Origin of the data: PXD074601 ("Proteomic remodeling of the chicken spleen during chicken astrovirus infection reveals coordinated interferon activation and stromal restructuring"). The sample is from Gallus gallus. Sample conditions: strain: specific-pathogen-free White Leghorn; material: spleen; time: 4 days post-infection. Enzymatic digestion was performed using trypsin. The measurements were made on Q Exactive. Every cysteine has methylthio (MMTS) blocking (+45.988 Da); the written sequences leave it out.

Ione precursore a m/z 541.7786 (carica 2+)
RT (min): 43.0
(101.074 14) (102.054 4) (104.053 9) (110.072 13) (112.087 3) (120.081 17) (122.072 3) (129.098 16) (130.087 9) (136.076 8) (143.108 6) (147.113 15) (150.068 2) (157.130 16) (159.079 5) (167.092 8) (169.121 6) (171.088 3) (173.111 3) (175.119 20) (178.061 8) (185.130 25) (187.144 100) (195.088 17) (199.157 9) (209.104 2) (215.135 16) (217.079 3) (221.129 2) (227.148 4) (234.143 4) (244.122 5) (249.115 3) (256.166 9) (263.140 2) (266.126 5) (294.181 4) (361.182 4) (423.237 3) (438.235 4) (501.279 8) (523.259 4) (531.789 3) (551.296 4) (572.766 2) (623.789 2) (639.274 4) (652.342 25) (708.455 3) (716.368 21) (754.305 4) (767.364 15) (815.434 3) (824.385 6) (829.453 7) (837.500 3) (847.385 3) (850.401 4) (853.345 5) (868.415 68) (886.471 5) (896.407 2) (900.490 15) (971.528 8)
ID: TITDTQTFR [0.99]
Mods: none; Error: +2.1 ppm; Matched intensity: 41%; Source protein: Glutathione S-transferase omega (GSTO2, A0A8V0ZJE0); Position in protein: 213-221; Species: Gallus gallus
Assigned peaks:
(101.074 14)[?] (102.054 4)[?] (104.053 9)[?] (110.072 13)[?] (112.087 3)[Imm-R-NH3] (120.081 17)[Imm-F] (122.072 3)[?] (129.098 16)[?] (130.087 9)[?] (136.076 8)[?] (143.108 6)[?] (147.113 15)[?] (150.068 2)[?] (157.130 16)[?] (159.079 5)[?] (167.092 8)[?] (169.121 6)[?] (171.088 3)[?] (173.111 3)[?] (175.119 20)[y1] (178.061 8)[?] (185.130 25)[?] (187.144 100)[a2] (195.088 17)[?] (199.157 9)[?] (209.104 2)[?] (215.135 16)[?] (217.079 3)[?] (221.129 2)[?] (227.148 4)[?] (234.143 4)[?] (244.122 5)[?] (249.115 3)[?] (256.166 9)[?] (263.140 2)[?] (266.126 5)[?] (294.181 4)[?] (361.182 4)[?] (423.237 3)[y3] (438.235 4)[?] (501.279 8)[?] (523.259 4)[?] (531.789 3)[?] (551.296 4)[y4] (572.766 2)[?] (623.789 2)[?] (639.274 4)[?] (652.342 25)[y5] (708.455 3)[?] (716.368 21)[?] (754.305 4)[?] (767.364 15)[y6] (815.434 3)[?] (824.385 6)[?] (829.453 7)[?] (837.500 3)[?] (847.385 3)[?] (850.401 4)[y7-H2O] (853.345 5)[?] (868.415 68)[y7] (886.471 5)[?] (896.407 2)[?] (900.490 15)[?] (971.528 8)[?]